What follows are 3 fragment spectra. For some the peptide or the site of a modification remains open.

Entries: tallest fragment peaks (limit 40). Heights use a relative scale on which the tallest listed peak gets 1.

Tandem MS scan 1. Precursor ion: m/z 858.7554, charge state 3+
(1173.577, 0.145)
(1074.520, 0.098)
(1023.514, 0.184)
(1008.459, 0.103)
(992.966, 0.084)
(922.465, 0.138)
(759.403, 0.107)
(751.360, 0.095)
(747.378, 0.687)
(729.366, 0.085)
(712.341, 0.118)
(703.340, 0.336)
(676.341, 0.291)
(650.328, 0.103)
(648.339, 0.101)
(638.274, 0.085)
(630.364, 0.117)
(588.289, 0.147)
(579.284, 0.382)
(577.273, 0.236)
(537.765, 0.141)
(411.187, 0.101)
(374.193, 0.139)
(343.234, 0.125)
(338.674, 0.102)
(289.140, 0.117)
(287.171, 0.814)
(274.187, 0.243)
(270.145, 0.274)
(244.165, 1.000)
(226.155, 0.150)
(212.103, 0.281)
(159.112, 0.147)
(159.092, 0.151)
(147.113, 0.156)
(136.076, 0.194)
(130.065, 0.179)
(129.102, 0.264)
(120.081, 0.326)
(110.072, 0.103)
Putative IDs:
* (+43.01)-SVPPSASHVAPTETFTYEWTVPK, probability 40%
Peak assignments:
- 110.072: H immonium
- 120.081: F immonium
- 129.102: y1-18
- 136.076: Y immonium
- 147.113: y1
- 159.092: W immonium
- 212.103: b2-18
- 226.155: y2-18
- 244.165: y2
- 270.145: internal APT
- 343.234: y3
- 577.273: internal PPSASH
- 579.284: internal PSASHV
- 630.364: y5
- 751.360: y12^2+
- 759.403: y6
- 922.465: y7
- 1023.514: y8

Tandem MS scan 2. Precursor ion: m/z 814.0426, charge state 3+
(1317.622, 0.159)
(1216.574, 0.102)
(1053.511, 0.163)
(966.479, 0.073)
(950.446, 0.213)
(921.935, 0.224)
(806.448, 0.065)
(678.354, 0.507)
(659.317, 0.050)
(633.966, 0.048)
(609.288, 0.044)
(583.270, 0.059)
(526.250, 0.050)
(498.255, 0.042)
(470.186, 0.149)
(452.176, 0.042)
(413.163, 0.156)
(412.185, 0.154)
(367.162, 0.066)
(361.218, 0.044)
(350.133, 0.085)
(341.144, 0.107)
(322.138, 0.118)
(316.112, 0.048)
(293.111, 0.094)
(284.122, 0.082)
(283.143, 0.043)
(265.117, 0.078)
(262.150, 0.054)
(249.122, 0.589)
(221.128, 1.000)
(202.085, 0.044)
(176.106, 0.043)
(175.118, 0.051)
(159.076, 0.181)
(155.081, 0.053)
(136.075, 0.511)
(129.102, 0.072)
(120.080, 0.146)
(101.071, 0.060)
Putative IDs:
* TFYE(+57.02)PGEEITYSC(+57.02)KPGYVSR, probability 25%
* TFYEPGE(+57.02)EITYSC(+57.02)KPGYVSR, probability 25%
* TFYEPGEE(+57.02)ITYSC(+57.02)KPGYVSR, probability 25%
Too few site-determining ions to place the modification firmly.
Peak assignments under the best match:
- 120.080: F immonium
- 136.075: Y immonium
- 155.081: internal PG
- 175.118: y1
- 221.128: a2
- 249.122: b2
- 262.150: y2
- 265.117: internal TY
- 284.122: internal E(+57.02)P
- 316.112: internal GEE
- 322.138: internal YE(+57.02)-28
- 341.144: internal E(+57.02)PG
- 350.133: internal YE(+57.02)
- 361.218: y3
- 412.185: b3
- 413.163: internal PGEE
- 470.186: internal E(+57.02)PGE
- 526.250: internal PGEEI
- 659.317: y11^2+
- 678.354: y6
- 806.448: y7
- 921.935: y16^2+
- 966.479: y8
- 1053.511: y9
- 1216.574: y10
- 1317.622: y11

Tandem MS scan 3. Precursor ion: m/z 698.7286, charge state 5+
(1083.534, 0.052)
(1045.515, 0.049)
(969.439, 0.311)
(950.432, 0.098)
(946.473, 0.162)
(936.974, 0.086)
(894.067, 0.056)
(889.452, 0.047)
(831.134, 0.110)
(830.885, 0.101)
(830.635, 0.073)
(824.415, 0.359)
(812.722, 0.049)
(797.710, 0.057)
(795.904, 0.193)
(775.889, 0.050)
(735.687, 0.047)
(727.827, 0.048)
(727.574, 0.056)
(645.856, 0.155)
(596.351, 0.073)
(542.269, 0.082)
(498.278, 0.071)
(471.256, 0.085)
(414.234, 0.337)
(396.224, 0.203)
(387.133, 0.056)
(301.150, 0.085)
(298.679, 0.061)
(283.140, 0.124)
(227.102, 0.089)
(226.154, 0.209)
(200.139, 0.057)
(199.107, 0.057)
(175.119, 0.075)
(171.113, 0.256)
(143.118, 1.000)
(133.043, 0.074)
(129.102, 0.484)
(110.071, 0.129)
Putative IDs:
* AVGDKLPEC(+57.02)EADDGC(+57.02)PKPPE(+57.02)IAHGYVEHSVR, probability 65%
Peak assignments:
- 110.071: H immonium
- 133.043: C(cam) immonium
- 143.118: a2
- 171.113: b2
- 175.119: y1
- 199.107: internal PE-28
- 200.139: a3
- 226.154: internal PK
- 227.102: internal PE
- 301.150: internal GDK
- 387.133: internal PEC(+57.02)
- 414.234: internal GDKL
- 471.256: b5
- 498.278: y4
- 542.269: y9^2+
- 735.687: y19^3+
- 775.889: y13^2+
- 797.710: y21^3+
- 824.415: y14^2+
- 889.452: y7
- 894.067: y23^3+
- 946.473: y8
- 969.439: y25^3+
- 1045.515: y18^2+
- 1083.534: y9

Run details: This one is from Homo sapiens. Interaction partners of Annexin A2 (ANXA2) were sought in meningioma brain tumor tissue by immunoprecipitation with an ANXA2-specific antibody followed by LC-MS/MS. This belongs to a larger proteomics study of meningioma grades versus non-tumor controls. Experimental condition: material: brain tumor tissue lysate; treatment: immunoprecipitation with anti-ANXA2 antibody; extract: ANXA2 immunoprecipitate, SDS-PAGE separated. Enzyme: trypsin. Spectra were recorded on Q Exactive using HCD fragmentation.